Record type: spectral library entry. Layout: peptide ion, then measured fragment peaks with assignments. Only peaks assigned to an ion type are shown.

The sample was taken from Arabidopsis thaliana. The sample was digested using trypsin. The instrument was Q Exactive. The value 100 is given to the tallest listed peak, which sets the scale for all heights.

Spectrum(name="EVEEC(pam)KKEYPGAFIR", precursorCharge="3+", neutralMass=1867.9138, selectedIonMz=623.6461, msms=[(330.696, 35, "y6^2+"), (506.316, 7, "y4"), (563.331, 34, "y5"), (596.271, 14, "b9-18^2+"), (604.839, 5, "y10^2+"), (617.638, 42, "precursor-18^3+"), (643.365, 4, "y6-17"), (660.385, 100, "y6"), (691.866, 20, "y11^2+"), (747.384, 11, "y12-18^2+"), (756.389, 21, "y12^2+"), (782.354, 2, "b13-18^2+"), (811.900, 22, "y13-18^2+"), (820.911, 54, "y13^2+"), (823.451, 26, "y7"), (899.425, 3, "b7-18"), (952.489, 28, "y8"), (1080.588, 26, "y9"), (1191.540, 10, "b9-18")])
Estimated probability: 90%

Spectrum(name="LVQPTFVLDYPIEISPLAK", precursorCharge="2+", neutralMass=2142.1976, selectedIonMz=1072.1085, msms=[(341.213, 5, "b3"), (428.295, 11, "y4"), (515.321, 12, "y5"), (540.303, 3, "internal PIEIS"), (558.333, 5, "internal PTFVL"), (628.415, 5, "y6"), (668.369, 3, "b6-18"), (673.357, 7, "internal PTFVLD"), (686.384, 2, "b6"), (757.443, 3, "y7"), (902.002, 7, "y16^2+"), (957.023, 17, "y17-18^2+"), (967.585, 43, "y9"), (1130.651, 38, "y10"), (1245.675, 40, "y11"), (1358.761, 60, "y12"), (1457.823, 34, "y13"), (1604.901, 20, "y14"), (1705.937, 7, "y15"), (1802.994, 100, "y16")])
Estimated probability: 99%